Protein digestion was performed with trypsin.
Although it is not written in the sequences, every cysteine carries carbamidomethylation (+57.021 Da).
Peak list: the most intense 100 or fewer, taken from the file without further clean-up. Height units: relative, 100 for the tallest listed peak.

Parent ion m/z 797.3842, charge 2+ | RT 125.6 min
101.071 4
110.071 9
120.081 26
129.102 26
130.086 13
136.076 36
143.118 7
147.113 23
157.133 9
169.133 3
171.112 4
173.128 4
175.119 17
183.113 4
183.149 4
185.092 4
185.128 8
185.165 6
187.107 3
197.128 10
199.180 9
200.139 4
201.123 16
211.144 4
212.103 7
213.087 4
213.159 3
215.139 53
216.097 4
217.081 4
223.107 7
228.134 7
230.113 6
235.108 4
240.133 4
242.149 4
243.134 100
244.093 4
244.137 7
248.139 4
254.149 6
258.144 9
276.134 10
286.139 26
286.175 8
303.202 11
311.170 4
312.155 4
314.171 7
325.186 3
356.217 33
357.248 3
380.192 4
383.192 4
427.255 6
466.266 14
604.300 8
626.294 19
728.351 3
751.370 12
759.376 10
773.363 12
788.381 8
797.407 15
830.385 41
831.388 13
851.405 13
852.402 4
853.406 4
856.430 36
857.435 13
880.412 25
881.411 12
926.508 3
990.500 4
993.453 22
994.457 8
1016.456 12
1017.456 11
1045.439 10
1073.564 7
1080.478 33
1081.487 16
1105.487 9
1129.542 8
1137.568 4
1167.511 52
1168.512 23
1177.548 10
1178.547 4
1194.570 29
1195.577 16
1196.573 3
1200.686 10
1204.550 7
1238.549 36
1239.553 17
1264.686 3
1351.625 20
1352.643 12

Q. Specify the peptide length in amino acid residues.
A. Its length is 14 residues.

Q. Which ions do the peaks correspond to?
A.
120.081 imm. F
129.102 y1-H2O+
130.086 y1-NH3+
136.076 imm. Y
147.113 y1+
157.133 int LA-CO
185.128 int LA
215.139 a2+
243.134 b2+
244.137 b2+ isotope
286.175 y3-NH3+
303.202 y3+
314.171 int ELA
356.217 b3+
427.255 b4+
466.266 y4+
626.294 y5+
773.363 y6+
788.381 precursor-H2O++
830.385 y7+
831.388 y7+ isotope
993.453 y8+
994.457 y8+ isotope
1080.478 y9+
1081.487 y9+ isotope
1167.511 y10+
1168.512 y10+ isotope
1238.549 y11+
1239.553 y11+ isotope
1351.625 y12+

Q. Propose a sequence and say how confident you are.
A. IELASSYGFCYGVK
ID confidence: 99%
Also possible: none